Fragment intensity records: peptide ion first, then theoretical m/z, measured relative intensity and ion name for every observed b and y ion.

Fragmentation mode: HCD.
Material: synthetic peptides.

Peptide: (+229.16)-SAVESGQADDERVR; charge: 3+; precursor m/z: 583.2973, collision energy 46
-----
388.24 <100> "b2"
487.31 <83> "b3"
280.17 <59> "y4²⁺"
616.35 <57> "b4"
175.12 <54> "y1"
317.20 <29> "b1"
274.19 <25> "y2"
337.68 <21> "y5²⁺"
215.65 <19> "y3²⁺"
703.38 <17> "b5"
760.40 <13> "b6"
559.33 <12> "y4"
430.29 <7> "y3"
566.77 <6> "y10²⁺"
674.36 <6> "y5"
888.46 <4> "b7"
430.71 <3> "y7²⁺"
523.25 <3> "y9²⁺"
395.20 <2> "y6²⁺"
631.29 <2> "y11²⁺"
789.38 <2> "y6"
1074.53 <2> "b9"
680.83 <1> "y12²⁺"
716.34 <1> "y13²⁺"
737.85 <1> "b12²⁺"
1045.50 <1> "y9"
1189.55 <1> "b10"
-----

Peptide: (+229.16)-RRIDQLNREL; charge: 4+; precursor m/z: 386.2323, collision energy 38
-----
257.50 <100> "b4³⁺"
385.75 <34> "b4²⁺"
531.29 <17> "y4"
181.46 <7> "b2³⁺"
772.43 <7> "y6"
300.19 <6> "b5³⁺"
449.77 <6> "b5²⁺"
271.69 <5> "b2²⁺"
417.25 <5> "y3"
328.23 <4> "b3²⁺"
563.34 <4> "b7²⁺"
132.10 <3> "y1"
375.89 <3> "b7³⁺"
644.37 <3> "y5"
193.64 <1> "b1²⁺"
506.32 <1> "b6²⁺"
-----

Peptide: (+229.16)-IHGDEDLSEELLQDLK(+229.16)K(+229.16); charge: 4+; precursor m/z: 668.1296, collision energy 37
-----
448.72 <100> "b6²⁺"
545.36 <46> "y5²⁺"
601.90 <44> "y6²⁺"
423.81 <28> "y3²⁺"
481.33 <24> "y4²⁺"
658.44 <24> "y7²⁺"
326.68 <20> "b4²⁺"
831.00 <19> "y10²⁺"
722.96 <18> "y8²⁺"
896.43 <16> "b6"
391.21 <13> "b5²⁺"
505.26 <12> "b7²⁺"
677.82 <12> "b10²⁺"
787.48 <11> "y9²⁺"
548.78 <10> "b8²⁺"
480.31 <9> "b2"
376.28 <8> "y1"
613.30 <8> "b9²⁺"
343.25 <7> "b1"
367.27 <6> "y2²⁺"
537.33 <6> "b3"
652.36 <6> "b4"
240.66 <5> "b2²⁺"
1009.52 <4> "b7"
269.17 <2> "b3²⁺"
733.53 <2> "y2"
781.40 <2> "b5"
846.62 <2> "y3"
887.54 <2> "y11²⁺"
961.64 <2> "y4"
1096.55 <2> "b8"
1089.70 <1> "y5"
1354.63 <1> "b10"
-----

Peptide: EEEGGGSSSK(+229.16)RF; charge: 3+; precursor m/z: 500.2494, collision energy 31
-----
556.31 <100> "y9²⁺"
620.83 <57> "y10²⁺"
527.80 <33> "y8²⁺"
499.29 <22> "y7²⁺"
470.77 <11> "y6²⁺"
427.26 <9> "y5²⁺"
259.09 <8> "b2"
383.74 <6> "y4²⁺"
685.35 <4> "y11²⁺"
-----